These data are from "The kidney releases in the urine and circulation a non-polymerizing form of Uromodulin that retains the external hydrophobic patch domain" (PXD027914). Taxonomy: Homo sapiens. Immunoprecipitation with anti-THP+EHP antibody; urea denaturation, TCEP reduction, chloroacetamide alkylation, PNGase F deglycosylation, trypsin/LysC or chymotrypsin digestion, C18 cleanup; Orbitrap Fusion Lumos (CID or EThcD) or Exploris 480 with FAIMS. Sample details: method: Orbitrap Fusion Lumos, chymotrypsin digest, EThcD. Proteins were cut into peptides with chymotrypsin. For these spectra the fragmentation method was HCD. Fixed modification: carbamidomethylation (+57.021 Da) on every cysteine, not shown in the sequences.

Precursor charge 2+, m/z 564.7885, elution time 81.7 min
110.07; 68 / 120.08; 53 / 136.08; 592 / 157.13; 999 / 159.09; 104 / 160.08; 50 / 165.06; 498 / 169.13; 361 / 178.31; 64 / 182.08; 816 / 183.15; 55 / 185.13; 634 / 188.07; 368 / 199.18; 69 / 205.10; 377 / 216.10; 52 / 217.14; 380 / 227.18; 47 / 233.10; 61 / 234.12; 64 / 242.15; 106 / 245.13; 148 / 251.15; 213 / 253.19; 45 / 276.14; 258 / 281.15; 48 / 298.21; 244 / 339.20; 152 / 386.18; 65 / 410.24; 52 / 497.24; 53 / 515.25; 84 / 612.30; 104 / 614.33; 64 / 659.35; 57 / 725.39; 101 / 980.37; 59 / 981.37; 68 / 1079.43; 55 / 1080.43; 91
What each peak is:
205.10 y1
276.14 y2
614.33 y5
242.15 b2
515.25 b5
612.30 b6
725.39 b7
386.18 y3-H2O
497.24 b5-H2O
159.09 Imm-W
Interpretation: LQEGSPIQAW (high, 99%)
Mods: none
Formula: C51H77N13O16
Calculated mass: 1127.5611 Da
Error: +1.2 ppm
Matched intensity: 17%
Cleavages seen: 6 of 9
From protein: Polymeric immunoglobulin receptor (PIGR, P01833)
Location: 333-342
Measured neutral mass: 1127.562 Da
Residues the ladder does not order: L1-Q2, E3-S5